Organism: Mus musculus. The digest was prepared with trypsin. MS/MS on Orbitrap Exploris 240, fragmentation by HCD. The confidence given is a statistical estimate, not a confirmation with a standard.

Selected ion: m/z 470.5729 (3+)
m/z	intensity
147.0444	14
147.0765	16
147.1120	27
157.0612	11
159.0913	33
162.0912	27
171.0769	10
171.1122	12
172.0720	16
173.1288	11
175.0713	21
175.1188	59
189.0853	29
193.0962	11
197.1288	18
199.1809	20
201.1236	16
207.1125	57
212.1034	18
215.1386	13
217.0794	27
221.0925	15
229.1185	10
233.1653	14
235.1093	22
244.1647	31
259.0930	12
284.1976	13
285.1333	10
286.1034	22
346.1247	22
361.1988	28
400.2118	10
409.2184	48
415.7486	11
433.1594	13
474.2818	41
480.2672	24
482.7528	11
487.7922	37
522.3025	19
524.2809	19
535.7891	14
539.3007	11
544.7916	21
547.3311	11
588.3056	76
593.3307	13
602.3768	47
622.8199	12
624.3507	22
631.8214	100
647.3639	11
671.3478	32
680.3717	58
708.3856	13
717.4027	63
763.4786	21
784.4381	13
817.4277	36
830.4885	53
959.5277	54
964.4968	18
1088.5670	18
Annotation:
  175.1188 y1
  361.1988 y2
  474.2818 y3
  602.3768 y4
  717.4027 y5
  830.4885 y6
  415.7486 y6^2
  959.5277 y7
  480.2672 y7^2
  1088.5670 y8
  544.7916 y8^2
  588.3056 y9^2
  631.8214 y10^2
  235.1093 b2
  535.7891 y8-18^2
  622.8199 y10-18^2
  207.1125 a2
  147.0765 SS-28 internal
  157.0612 SS-18 internal
  175.0713 SS internal
  189.0853 SE-28 internal
  201.1236 LD-28 internal
  217.0794 SE internal
  229.1185 LD internal
  259.0930 EE internal
  346.1247 SEE internal
  433.1594 SSEE internal
  159.0913 W immonium
Call: FSSEELDKLWR
Confidence: 99%
Mods: none; Calculated mass: 1408.6987 Da; Explained intensity: 56%; Protein match: Alpha-2-macroglobulin receptor-associated protein (Lrpap1, P55302); Location: 167-177; Species: Mus musculus; Neutral mass: 1408.697 Da; Order not fixed by the main ion series: none